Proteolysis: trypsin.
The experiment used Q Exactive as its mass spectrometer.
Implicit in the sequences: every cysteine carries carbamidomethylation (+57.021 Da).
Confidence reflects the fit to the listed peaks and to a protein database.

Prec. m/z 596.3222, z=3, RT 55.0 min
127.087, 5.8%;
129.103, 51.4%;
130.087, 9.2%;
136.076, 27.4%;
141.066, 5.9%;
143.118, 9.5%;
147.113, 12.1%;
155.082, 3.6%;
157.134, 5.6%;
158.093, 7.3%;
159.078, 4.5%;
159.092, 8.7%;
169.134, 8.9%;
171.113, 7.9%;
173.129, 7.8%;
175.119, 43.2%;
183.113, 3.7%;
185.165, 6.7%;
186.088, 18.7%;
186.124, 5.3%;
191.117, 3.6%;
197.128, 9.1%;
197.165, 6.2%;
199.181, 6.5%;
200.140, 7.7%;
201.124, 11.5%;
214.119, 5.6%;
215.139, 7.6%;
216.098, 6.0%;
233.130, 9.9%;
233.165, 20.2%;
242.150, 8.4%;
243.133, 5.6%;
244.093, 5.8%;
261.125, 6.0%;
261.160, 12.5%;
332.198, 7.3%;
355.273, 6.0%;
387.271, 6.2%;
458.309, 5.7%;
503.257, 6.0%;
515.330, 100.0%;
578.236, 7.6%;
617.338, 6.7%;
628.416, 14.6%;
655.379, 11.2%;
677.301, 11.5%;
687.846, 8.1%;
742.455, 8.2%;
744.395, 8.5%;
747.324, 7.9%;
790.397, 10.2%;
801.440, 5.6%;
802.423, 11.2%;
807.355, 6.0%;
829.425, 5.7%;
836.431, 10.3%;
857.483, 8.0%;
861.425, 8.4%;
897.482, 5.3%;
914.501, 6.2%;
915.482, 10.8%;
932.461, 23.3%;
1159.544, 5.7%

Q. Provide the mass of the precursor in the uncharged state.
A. Take the m/z, subtract 1.00728, multiply what remains by 3, and you get 1785.945 Da.

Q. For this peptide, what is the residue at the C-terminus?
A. R, arginine.

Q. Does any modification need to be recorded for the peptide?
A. Yes: oxidation on M7.

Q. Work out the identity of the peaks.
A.
  175.119 y1 +R
  387.271 y3 +LV
  458.309 y4 +A
  515.330 y5 +G
  628.416 y6 +I
  742.455 y7 +N
  857.483 y8 +D
  914.501 y9 +G
  355.273 b3 +KLL
  655.379 b6 +DQG
  1159.544 b11
  158.093 y1-NH3
  897.482 y9-NH3
  169.134 b3-H2O 2+
  242.150 internal IGA
  244.093 internal AGD

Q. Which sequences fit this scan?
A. KLLDQGM(ox)AGDNIGALVR
Chance of being right: 99%
Alternatives: none found
Another precursor seems to contribute: FLAALVNECR, charge 2, m/z 596.81; its peaks: b2 261.160, b3 332.198, y4 578.236, y5 677.301, y7 861.425, y8 932.461